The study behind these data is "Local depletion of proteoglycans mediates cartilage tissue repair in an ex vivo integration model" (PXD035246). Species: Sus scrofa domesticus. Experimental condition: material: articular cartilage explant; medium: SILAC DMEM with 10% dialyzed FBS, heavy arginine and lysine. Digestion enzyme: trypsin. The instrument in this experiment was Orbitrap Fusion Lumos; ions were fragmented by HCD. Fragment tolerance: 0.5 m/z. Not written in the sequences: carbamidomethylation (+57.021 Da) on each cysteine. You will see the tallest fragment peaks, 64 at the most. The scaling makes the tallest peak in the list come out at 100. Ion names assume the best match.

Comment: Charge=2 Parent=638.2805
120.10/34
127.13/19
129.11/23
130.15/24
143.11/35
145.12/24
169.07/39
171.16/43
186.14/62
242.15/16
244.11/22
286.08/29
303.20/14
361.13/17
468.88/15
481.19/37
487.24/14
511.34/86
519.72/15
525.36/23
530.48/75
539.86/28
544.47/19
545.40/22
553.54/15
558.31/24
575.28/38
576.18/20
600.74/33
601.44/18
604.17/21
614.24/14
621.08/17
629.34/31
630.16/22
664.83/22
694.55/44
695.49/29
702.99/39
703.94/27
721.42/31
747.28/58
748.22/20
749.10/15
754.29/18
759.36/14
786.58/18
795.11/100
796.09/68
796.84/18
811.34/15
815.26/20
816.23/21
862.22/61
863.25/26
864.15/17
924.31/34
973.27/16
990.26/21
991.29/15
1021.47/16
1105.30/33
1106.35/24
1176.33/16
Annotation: [(143.11, "a2"), (171.16, "b2"), (286.08, "y2 or b3"), (575.28, "y5"), (629.34, "precursor-H2O^2"), (747.28, "y7"), (748.22, "y7 isotope"), (862.22, "y8"), (863.25, "y8 isotope"), (973.27, "b10-NH3"), (990.26, "b10 or y9"), (1105.30, "y10"), (1106.35, "y10 isotope"), (1176.33, "y11")]
Candidate sequences:
* VADQDGDSMATR[Label:13C(6)15N(4)] (0.99)
Elemental formula: C42[13C]6H80N12[15N]4O22S
Precursor error: +2.2 ppm
Observed mass: 1274.546 Da
Residues whose order the peaks leave open: D3-Q4, G6-D7, S8-R12